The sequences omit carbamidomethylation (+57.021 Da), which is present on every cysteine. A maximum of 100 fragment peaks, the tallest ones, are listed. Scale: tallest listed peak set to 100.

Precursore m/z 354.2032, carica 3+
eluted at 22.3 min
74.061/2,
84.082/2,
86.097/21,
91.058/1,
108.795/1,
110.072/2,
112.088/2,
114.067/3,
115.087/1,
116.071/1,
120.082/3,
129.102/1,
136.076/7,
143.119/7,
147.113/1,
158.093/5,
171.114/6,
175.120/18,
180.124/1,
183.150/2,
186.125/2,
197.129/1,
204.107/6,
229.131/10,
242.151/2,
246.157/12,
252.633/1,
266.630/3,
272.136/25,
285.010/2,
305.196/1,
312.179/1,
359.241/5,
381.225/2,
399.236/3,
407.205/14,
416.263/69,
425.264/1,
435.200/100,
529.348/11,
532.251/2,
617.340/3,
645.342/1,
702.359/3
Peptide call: RDYPLGLAR, probability 99%
Calculated monoisotopic mass: 1059.5825 Da | Error: +4.9 ppm | Neutral mass: 1059.588 Da | Stretches of unproven order: R1-D2
Fragment ions: b3 = 435.200, y4 = 416.263, b2 = 272.136, imm(L/I) = 86.097, y1 = 175.120, a3 = 407.205, y2 = 246.157, y5 = 529.348, y2-NH3 = 229.131, imm(Y) = 136.076, int(LG-CO) = 143.119, int(LG) = 171.114, y1-NH3 = 158.093, y3 = 359.241, y4-NH3 = 399.236, a5 = 617.340, b4²⁺ = 266.630, b6 = 702.359, int(GLA) = 242.151, imm(R-NH3) = 112.088, b4 = 532.251, y3²⁺ = 180.124, b5 = 645.342

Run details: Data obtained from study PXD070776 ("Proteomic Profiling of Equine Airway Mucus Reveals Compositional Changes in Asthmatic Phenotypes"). The sample material stems from Equus caballus. The sample: material: airway mucus from bronchoalveolar lavage fluid; extract: Alcian Blue precipitated mucus pellet, FASP tryptic digest. The proteins underwent trypsin digestion. Setup: Q Exactive HF, HCD.